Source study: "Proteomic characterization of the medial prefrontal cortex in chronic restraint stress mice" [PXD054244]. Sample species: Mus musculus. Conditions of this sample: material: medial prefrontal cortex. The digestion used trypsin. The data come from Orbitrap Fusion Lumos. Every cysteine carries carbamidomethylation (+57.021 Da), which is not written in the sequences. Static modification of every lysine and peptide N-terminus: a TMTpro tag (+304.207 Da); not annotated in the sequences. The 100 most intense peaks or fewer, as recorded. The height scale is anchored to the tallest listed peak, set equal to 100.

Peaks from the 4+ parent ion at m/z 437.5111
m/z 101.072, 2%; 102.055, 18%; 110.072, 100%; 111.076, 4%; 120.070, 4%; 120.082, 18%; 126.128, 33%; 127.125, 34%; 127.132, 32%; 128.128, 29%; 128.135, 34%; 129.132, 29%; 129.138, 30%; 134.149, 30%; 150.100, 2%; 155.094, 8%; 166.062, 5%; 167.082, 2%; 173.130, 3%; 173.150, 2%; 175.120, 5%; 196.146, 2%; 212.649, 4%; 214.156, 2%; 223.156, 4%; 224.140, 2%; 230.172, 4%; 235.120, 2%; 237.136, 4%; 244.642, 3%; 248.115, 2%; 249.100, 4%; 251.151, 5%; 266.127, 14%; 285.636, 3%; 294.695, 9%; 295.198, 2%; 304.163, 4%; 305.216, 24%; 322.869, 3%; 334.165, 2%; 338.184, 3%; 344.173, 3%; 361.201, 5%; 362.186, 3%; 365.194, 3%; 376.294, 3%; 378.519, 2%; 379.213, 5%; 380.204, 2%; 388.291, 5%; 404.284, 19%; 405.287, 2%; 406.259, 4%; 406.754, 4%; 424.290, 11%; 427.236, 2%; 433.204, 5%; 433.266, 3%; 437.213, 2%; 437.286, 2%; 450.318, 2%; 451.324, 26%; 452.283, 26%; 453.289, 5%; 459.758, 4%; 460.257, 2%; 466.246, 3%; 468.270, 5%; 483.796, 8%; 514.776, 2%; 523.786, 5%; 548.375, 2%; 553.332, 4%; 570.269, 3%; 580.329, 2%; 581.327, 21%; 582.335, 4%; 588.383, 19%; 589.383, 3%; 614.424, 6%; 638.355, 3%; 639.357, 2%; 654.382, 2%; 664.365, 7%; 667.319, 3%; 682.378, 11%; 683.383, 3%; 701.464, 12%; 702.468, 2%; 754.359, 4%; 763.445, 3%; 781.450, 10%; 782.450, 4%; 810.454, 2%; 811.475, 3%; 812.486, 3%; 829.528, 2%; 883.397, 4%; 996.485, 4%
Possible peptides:
#1 FETVHQIHK | 99%
Monoisotopic mass: 1746.0074 Da; Precursor error: +4.5 ppm; Matched intensity: 80%; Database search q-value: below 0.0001; From protein: 55 kDa erythrocyte membrane protein (Mpp1, P70290); Position in protein: 363-371; Organism: Mus musculus; Precursor neutral mass: 1746.015 Da; Order not shown by the fragments: none
Labelled peaks:
451.324: y1
588.383: y2
294.695: y2^2
701.464: y3
829.528: y4
483.796: y5^2
322.869: y5^3
452.283: b1
581.327: b2
682.378: b3
781.450: b4
459.758: b5^2
523.786: b6^2
580.329: b7^2
406.754: y4-NH3^2
664.365: b3-H2O
763.445: b4-H2O
514.776: b6-H2O^2
424.290: a1
553.332: a2
654.382: a3
223.156: int(IH-CO)
237.136: int(VH)
251.151: int(IH)
266.127: int(HQ)
338.184: int(TVH)
365.194: int(VHQ)
379.213: int(HQI)
466.246: int(TVHQ)
101.072: imm. Q
102.055: imm. E
110.072: imm. H
120.082: imm. F
305.216: tag ion
126.128: reporter ion
127.125: reporter ion
127.132: reporter ion
128.128: reporter ion
128.135: reporter ion
129.132: reporter ion
129.138: reporter ion
134.149: reporter ion
111.076: imm. H M+1
295.198: y2^2 M+1
453.289: b1 M+1
460.257: b5^2 M+1
582.335: b2 M+1
589.383: y2 M+1
683.383: b3 M+1
702.468: y3 M+1
782.450: b4 M+1
Probable second peptide in the scan: VPLHLESPHEER/4 at m/z 437.49, with y1 175.120, y2 304.163, y3 433.204, y4 570.269, b3 614.424, y5 667.319, y7 883.397, y8 996.485